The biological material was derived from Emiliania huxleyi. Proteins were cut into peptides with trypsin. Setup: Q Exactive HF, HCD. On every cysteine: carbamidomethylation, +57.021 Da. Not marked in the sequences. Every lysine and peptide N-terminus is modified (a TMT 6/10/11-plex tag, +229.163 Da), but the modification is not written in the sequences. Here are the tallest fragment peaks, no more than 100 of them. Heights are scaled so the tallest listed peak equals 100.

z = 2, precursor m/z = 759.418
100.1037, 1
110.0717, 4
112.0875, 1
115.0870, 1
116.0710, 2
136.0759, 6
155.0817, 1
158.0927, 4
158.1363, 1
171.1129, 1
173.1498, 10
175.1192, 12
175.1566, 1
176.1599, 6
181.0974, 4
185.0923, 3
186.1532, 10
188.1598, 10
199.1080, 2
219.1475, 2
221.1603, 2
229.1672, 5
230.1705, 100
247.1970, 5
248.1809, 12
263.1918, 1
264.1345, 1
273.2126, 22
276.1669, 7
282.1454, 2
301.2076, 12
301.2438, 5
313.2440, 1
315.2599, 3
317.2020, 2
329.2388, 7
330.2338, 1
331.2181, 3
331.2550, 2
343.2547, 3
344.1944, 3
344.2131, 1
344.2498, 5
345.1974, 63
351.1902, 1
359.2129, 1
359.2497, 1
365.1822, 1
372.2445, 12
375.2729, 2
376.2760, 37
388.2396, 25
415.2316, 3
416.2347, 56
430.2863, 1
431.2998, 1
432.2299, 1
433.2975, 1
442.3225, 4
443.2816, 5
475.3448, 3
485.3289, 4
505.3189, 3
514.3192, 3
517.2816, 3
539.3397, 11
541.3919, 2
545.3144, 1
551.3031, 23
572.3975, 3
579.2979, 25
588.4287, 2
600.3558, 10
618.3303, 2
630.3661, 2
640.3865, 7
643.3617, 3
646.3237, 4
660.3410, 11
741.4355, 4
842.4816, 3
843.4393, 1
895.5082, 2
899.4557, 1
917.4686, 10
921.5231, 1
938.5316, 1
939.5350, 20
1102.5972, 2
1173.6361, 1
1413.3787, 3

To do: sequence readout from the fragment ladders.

From precursor m/z 759.418 and charge 2+, the neutral mass comes to 1516.821 Da.

In the y series, reading runs from the C-terminus and begins at water plus a proton (19.018):
y1 376.2760: +357.2582 = K(+229.16)
y2 539.3397: +163.0637 = Y
y3 640.3865: +101.0468 = T
y4 741.4355: +101.0490 = T
y5 842.4816: +101.0461 = T
y6 939.5350: +97.0534 = P
y7 1102.5972: +163.0622 = Y
y8 1173.6361: +71.0389 = A
Step from the final y ion to the whole peptide (MH+): 344.19 = D with the terminal +229.16

b series, read from the N-terminus, starting from a proton (1.007):
b1 345.1974: +344.1901 = D with the terminal +229.16
b2 416.2347: +71.0373 = A
b3 579.2979: +163.0632 = Y

Matched peptide: DAYPTTTYK. Calculated mass: 1516.818 Da.

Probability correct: 99%
Interpreted peaks:
m/z 376.2760: y(1)
m/z 539.3397: y(2)
m/z 640.3865: y(3)
m/z 741.4355: y(4)
m/z 842.4816: y(5)
m/z 939.5350: y(6)
m/z 1102.5972: y(7)
m/z 1173.6361: y(8)
m/z 345.1974: b(1)
m/z 416.2347: b(2)
m/z 579.2979: b(3)
m/z 359.2497: y(1)-NH3
m/z 921.5231: y(6)-H2O
m/z 317.2020: a(1)
m/z 388.2396: a(2)
m/z 551.3031: a(3)
m/z 171.1129: int PT-CO
m/z 181.0974: int PT-H2O
m/z 199.1080: int PT
m/z 136.0759: Y immonium
m/z 230.1705: whole tag